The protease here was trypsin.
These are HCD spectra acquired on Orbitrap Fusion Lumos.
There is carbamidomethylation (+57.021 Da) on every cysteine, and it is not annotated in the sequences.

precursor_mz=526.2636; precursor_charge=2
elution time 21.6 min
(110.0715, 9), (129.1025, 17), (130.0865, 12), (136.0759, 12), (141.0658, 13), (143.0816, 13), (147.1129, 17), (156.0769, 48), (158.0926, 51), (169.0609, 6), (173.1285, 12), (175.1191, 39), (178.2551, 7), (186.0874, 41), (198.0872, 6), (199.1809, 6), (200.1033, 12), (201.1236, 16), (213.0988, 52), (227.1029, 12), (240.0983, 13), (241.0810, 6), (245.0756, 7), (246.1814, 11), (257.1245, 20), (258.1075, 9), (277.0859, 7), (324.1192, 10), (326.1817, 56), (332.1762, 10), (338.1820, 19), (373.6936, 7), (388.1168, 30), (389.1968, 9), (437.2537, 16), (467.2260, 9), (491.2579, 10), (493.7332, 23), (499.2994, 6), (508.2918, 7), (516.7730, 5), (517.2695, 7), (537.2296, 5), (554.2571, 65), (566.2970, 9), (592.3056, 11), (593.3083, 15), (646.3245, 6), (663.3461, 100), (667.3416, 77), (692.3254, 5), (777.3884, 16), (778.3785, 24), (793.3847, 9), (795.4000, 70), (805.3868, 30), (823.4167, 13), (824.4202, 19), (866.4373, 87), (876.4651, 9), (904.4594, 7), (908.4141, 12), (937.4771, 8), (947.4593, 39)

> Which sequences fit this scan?
NAAQISYER [very high]

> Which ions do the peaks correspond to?
y7 at 866.4373, y5 at 667.3416, y6 at 795.4000, y4 at 554.2571, a2 at 158.0926, b2 at 186.0874, y1 at 175.1191, y6-NH3 at 778.3785, b3 at 257.1245, y6-H2O at 777.3884, internal IS at 201.1236, b3-NH3 at 240.0983, internal AA at 143.0816, immonium Y at 136.0759, internal AQ at 200.1033, internal IS-CO at 173.1285, y3 at 467.2260, y6-H2O++ at 389.1968, y8 at 937.4771, b2-NH3 at 169.0609, y4-NH3 at 537.2296

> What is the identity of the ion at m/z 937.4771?
m/z 937.4771 is due to y8, that is, the last 8 residues (AAQISYER), charge 1+.

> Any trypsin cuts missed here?
None were missed.